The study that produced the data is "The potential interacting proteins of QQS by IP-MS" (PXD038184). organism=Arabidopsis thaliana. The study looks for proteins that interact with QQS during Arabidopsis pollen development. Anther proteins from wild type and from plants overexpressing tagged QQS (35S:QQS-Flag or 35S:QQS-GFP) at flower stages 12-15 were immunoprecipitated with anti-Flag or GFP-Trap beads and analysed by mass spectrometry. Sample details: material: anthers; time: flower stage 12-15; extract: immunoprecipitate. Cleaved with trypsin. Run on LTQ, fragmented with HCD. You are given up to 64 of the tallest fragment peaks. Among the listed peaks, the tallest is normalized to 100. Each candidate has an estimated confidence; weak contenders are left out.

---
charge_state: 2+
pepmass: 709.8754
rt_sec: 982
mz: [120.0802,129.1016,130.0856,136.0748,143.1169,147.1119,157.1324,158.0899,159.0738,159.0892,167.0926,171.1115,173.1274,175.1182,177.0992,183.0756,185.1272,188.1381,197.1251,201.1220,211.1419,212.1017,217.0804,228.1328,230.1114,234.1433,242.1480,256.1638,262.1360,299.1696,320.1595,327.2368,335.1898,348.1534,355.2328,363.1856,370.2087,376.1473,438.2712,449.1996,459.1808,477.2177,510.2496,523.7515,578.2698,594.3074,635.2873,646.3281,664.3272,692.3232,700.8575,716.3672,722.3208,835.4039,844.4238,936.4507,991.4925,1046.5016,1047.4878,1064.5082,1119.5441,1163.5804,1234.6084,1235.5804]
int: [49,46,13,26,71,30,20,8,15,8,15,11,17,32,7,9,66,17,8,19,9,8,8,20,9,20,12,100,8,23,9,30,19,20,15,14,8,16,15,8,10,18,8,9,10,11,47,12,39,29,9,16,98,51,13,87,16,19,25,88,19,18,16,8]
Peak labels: 143.12 = int. AV-28 | 157.13 = a2 | 158.09 = y1-17 | 159.07 = int. GT | 171.11 = int. AV | 173.13 = int. LS-28 | 175.12 = y1 | 185.13 = b2 | 201.12 = int. LS | 212.10 = int. QT-18 | 228.13 = int. VQ | 230.11 = int. QT | 242.15 = int. AAV | 256.16 = b3 | 299.17 = int. AVQ | 327.24 = a4 | 355.23 = b4 | 370.21 = int. AAVQ | 477.22 = y4 | 523.75 = y10-18^2 | 578.27 = y5 | 635.29 = y6 | 700.86 = precursor-18^2 | 722.32 = y7 | 835.40 = y8 | 936.45 = y9 | 1046.50 = y10-18 | 1047.49 = y10-17 | 1064.51 = y10 | 1163.58 = y11 | 1234.61 = y12
Candidate: IAAVQTLSGTGAC[+71.0371]R - favoured, 70%